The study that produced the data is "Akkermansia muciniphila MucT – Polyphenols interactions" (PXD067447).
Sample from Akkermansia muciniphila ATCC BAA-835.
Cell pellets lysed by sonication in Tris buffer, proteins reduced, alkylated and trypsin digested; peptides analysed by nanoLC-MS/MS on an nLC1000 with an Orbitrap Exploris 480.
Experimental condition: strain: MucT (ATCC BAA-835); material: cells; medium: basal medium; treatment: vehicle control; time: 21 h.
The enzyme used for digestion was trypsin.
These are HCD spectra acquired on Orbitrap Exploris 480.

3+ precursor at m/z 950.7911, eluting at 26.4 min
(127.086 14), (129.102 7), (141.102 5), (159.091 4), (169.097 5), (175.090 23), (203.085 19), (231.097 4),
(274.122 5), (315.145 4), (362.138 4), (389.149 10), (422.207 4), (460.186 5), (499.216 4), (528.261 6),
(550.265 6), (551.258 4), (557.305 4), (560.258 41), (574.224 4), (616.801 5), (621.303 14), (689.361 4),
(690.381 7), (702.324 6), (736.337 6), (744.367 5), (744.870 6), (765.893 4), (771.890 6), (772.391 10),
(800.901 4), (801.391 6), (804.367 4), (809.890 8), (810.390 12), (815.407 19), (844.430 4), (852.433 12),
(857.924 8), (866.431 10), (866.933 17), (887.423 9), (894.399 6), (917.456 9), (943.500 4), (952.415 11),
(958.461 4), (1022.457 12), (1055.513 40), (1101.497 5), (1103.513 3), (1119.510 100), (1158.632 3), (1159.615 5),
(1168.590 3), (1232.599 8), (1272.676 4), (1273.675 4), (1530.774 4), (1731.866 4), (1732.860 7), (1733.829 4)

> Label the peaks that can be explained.
y3+ +M(ox)QK	422.207
y5+ +GA	550.265
y6+ +A	621.303
y7+ +D	736.337
y9+ +GT	894.399
y11+ +AG	1022.457
y12+ +P	1119.510
y12++	560.258
y13+ +L	1232.599
y13++	616.801
b2+ +AM	203.085
b3+ +A	274.122
b4+ +D	389.149
b5+ +A	460.186
b6+ +N	574.224
b7+ +K	702.324
b8+ +I	815.407
b9+ +K	943.500
b13++	744.367
b14++ +M	809.890
b15+ +L	1731.866
b15++	866.431
y1-H2O+	129.102
y6-CH4SO+	557.305
y10-CH4SO+	887.423
y11-CH4SO+	958.461
y12-CH4SO+	1055.513
y12-H2O+	1101.497
y12-CH4SO++	528.261
y12-H2O++	551.258
y13-CH4SO+	1168.590
b15-NH3++	857.924
a2+	175.090
PA-CO internal	141.102
PA internal	169.097
TE internal	231.097
WQ internal	315.145
TEM internal	362.138
PAGGTD internal	499.216
Imm-W	159.091
b13++ 13C	744.870
b14++ 13C	810.390
b15++ 13C	866.933
b15+ 13C	1732.860

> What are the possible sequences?
AMADANKIKWQTEMLPAGGTDAGAM(ox)QK
Est. probability: 99%

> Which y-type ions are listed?
y3, y5, y6, y7, y9, y11, y12 and y13.